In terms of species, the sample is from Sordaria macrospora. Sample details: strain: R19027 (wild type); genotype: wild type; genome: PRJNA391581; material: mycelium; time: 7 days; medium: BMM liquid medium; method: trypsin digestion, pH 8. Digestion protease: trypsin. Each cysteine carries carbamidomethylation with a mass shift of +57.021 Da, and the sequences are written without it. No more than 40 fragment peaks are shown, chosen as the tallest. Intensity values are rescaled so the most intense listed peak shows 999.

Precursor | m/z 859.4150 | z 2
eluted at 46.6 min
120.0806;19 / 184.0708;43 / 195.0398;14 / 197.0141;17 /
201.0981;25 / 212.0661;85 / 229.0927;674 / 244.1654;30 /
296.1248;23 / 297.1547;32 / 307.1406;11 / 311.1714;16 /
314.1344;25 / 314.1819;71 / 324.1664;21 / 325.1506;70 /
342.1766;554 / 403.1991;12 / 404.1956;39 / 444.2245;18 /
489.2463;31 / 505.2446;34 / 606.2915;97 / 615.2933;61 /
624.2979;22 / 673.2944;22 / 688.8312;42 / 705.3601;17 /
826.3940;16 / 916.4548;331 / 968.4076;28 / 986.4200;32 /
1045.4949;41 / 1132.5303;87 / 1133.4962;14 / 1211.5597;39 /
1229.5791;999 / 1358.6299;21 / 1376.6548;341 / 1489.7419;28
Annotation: 244.1654 is y2, 404.1956 is y3, 505.2446 is y4, 606.2915 is y5, 705.3601 is y6, 916.4548 is y8, 1045.4949 is y9, 1132.5303 is y10, 1229.5791 is y11, 615.2933 is y11^2, 1376.6548 is y12, 688.8312 is y12^2, 1489.7419 is y13, 229.0927 is b2, 342.1766 is b3, 489.2463 is b4, 1211.5597 is y11-H2O, 1358.6299 is y12-H2O, 212.0661 is b2-NH3, 324.1664 is b3-H2O, 325.1506 is b3-NH3, 201.0981 is a2, 314.1819 is a3, 296.1248 is internal PSE-H2O, 311.1714 is internal PNV, 314.1344 is internal PSE, 624.2979 is internal PSEPNV, 673.2944 is internal PNVTTC, 120.0806 is imm. F
Top hit: NNIFPSEPNVTTCPK
ID confidence: firm
Modified residues: only the fixed ones; Formula: C74H116N20O25S; Monoisotopic mass: 1716.8141 Da; Cleavages seen: 11 of 14; From protein: Uncharacterized protein (SMACR_01839, A0A8S9A0M4); Taxon: Sordaria macrospora; Measured neutral mass: 1716.815 Da; Peptide ends: one end was not made by the enzyme; Residues whose order the peaks leave open: P8-N9, P14-K15